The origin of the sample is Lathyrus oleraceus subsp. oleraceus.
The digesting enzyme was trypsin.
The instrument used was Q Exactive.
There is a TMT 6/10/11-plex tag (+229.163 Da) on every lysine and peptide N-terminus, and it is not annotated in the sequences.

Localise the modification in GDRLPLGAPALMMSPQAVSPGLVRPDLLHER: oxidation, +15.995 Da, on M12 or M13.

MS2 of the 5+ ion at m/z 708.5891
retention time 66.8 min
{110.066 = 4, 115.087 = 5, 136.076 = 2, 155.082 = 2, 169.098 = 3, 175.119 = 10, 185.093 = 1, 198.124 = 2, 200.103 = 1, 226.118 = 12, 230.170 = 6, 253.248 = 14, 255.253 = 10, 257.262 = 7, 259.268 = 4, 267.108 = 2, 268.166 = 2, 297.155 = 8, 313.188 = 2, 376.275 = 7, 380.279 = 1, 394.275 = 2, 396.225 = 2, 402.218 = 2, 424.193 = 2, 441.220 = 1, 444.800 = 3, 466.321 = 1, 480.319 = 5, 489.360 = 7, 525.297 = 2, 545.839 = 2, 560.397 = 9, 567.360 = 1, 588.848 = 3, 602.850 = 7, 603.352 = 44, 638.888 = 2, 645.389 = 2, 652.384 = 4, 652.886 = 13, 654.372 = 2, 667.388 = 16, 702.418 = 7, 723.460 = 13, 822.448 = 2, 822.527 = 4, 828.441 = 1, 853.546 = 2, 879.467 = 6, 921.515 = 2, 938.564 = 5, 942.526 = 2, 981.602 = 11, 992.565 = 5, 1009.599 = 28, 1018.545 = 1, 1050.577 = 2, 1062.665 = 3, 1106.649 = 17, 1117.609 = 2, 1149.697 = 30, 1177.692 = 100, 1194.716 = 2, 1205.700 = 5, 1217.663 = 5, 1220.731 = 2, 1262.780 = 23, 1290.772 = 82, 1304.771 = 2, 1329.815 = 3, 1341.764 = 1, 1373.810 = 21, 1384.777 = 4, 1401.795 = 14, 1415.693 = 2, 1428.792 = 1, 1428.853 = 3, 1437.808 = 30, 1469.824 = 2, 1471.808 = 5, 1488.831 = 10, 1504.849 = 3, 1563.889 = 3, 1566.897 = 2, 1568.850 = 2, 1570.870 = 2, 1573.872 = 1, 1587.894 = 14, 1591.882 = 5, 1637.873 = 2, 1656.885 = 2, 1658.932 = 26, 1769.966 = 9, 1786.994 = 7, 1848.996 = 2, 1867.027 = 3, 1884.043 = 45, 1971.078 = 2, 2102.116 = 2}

The site is M12, that is, GDRLPLGAPALM[+15.9949]MSPQAVSPGLVRPDLLHER. Evidence: b12 at 1437.808 and y19 at 2102.116. Fits M12. Does not fit M13.

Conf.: 0.95
Labelled peaks:
155.082 → int PG
169.098 → int AP
175.119 → y1
185.093 → int SP
198.124 → int PQ-CO
200.103 → int QA
226.118 → int PQ
230.170 → cleaved tag
267.108 → int HE
268.166 → int PLG
297.155 → int PQA
396.225 → int PQAV
402.218 → b2
424.193 → y3-NH3
441.220 → y3
654.372 → b4-NH3
667.388 → y5
828.441 → b14^2+
879.467 → y7
938.564 → b7
942.526 → y17^2+
981.602 → a8
992.565 → b8-NH3
1009.599 → b8
1018.545 → y8-NH3
1106.649 → b9
1117.609 → y9-NH3
1149.697 → a10
1177.692 → b10
1262.780 → a11
1290.772 → b11
1373.810 → b12-CH4SO
1384.777 → y12-NH3
1401.795 → y12
1437.808 → b12
1471.808 → y13-NH3
1488.831 → y13
1504.849 → b13-CH4SO
1568.850 → b13
1570.870 → y14-NH3
1587.894 → y14
1591.882 → b14-CH4SO
1637.873 → b14-H2O
1658.932 → y15
1769.966 → y16-NH3
1786.994 → y16
1867.027 → y17-NH3
1884.043 → y17
1971.078 → y18
2102.116 → y19